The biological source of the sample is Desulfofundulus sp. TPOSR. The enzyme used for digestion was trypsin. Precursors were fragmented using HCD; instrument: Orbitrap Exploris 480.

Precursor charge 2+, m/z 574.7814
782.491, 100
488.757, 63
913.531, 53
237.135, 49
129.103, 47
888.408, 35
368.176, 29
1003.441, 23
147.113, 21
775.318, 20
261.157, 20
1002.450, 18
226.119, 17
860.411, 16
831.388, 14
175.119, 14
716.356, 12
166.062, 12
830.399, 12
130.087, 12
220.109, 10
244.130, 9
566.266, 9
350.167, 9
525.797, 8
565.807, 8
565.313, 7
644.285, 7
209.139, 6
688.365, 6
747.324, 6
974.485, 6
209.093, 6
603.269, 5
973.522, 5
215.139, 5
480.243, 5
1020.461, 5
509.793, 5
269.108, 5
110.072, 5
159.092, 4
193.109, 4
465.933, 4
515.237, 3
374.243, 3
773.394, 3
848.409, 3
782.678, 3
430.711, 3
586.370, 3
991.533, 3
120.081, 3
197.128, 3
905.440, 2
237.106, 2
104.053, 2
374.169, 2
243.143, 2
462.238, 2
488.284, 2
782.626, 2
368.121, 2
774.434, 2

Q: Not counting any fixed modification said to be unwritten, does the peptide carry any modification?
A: No, none.

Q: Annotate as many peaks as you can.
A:
y1: 147.113
y2: 261.157
y3: 374.243
y7²⁺: 488.757
b4: 515.237
b5: 644.285
b6: 775.318
b7: 888.408
b8: 1002.450
y1-H2O: 129.103
y1-NH3: 130.087
y2-NH3: 244.130
y6-NH3: 773.394
y7-NH3²⁺: 480.243
a6: 747.324
a7: 860.411
p-NH3²⁺: 566.266
int WREM: 603.269
imm M: 104.053
imm W: 159.092

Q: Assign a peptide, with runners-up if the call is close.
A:
#1 GDWREMLNK (0.99)

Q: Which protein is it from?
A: CRISPR-associated protein TM1802 (Cas_TM1802) (SAMN02745219_03415, A0A1M6MEN3, Desulfofundulus thermosubterraneus), residues 558 to 566.

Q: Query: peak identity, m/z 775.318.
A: Identity of m/z 775.318: b6 - the first 6 residues (GDWREM), charge 1+.

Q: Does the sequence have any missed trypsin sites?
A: 1 left uncut: after R4.